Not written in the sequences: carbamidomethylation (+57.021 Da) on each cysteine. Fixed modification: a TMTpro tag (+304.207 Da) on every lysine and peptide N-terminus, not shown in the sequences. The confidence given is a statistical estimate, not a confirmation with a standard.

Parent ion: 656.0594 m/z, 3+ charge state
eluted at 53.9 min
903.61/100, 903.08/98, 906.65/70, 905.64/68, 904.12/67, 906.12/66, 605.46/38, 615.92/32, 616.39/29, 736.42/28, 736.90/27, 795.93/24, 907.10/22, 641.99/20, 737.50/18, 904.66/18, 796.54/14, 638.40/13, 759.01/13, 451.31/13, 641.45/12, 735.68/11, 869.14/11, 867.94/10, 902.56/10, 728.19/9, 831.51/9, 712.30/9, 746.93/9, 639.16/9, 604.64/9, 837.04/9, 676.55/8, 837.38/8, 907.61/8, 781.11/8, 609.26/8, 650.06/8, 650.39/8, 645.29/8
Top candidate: ATQMPSYKK (0.95)
Modifications: only the fixed ones
Formula: C70[13C]21H151N15[15N]6O23S
Precursor error: +1.3 ppm
Measured neutral mass: 1965.156 Da
Residues the ladder does not order: T2-Q3, P5-K8
Annotation:
451.31  y1
615.92  y5 2+
795.93  y8 2+
605.46  b3
736.42  b4
650.39  precursor-H2O 3+

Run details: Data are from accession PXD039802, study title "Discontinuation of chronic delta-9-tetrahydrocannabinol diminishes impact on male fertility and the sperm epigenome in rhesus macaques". Sample from Macaca mulatta. Peptides were produced with trypsin as the protease. For these measurements the instrument was Orbitrap Fusion. Low-resolution MS/MS; allow 0.5 m/z on fragment masses.